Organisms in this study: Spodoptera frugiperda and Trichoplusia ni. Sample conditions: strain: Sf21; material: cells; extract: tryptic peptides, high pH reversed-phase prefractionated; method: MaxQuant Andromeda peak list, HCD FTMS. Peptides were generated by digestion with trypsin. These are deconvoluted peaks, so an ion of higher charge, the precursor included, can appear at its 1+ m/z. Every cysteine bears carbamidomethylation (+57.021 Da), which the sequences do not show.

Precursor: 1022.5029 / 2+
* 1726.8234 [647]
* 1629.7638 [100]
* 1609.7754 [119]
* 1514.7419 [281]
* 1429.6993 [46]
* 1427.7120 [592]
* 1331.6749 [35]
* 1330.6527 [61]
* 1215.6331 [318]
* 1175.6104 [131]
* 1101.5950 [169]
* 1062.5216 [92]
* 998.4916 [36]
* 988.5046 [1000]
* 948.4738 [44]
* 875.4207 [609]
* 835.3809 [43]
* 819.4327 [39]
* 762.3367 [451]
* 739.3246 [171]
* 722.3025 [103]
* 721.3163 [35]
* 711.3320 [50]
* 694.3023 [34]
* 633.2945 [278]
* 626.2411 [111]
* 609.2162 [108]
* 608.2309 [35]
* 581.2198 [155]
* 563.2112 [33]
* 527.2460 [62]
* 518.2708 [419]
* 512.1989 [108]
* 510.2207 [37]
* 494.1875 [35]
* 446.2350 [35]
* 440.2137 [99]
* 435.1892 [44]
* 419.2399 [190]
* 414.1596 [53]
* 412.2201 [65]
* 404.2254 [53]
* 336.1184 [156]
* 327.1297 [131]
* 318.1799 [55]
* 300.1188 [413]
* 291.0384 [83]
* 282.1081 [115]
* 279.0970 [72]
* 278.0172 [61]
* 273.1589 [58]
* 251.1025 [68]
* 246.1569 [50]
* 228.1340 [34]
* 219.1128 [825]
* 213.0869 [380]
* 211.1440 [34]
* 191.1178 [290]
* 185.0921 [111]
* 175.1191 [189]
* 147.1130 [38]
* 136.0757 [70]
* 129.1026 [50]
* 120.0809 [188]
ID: FAVPDSPDNILLEDNSAAR
ID confidence: 99%
Theoretical neutral mass: 2042.9909 Da
Share of listed intensity explained: 77%
Bond coverage: 16 of 18
Residues the ladder does not order: F1-A2, S16-A17
Labelled peaks:
y1 +R: 175.1191
y2 +A: 246.1569
y4 +SA: 404.2254
y5 +N: 518.2708
y6 +D: 633.2945
y7 +E: 762.3367
y8 +L: 875.4207
y9 +L: 988.5046
y10 +I: 1101.5950
y11 +N: 1215.6331
y12 +D: 1330.6527
y13 +P: 1427.7120
y14 +S: 1514.7419
y15 +D: 1629.7638
y16 +P: 1726.8234
b2 +FA: 219.1128
b3 +V: 318.1799
a2: 191.1178
SP internal: 185.0921
PD internal: 213.0869
NI internal: 228.1340
PDS-H2O internal: 282.1081
PDS internal: 300.1188
PDN internal: 327.1297
SPDN internal: 414.1596
PDNI internal: 440.2137
PDSPD internal: 512.1989
PDSPDN internal: 626.2411
imm. F: 120.0809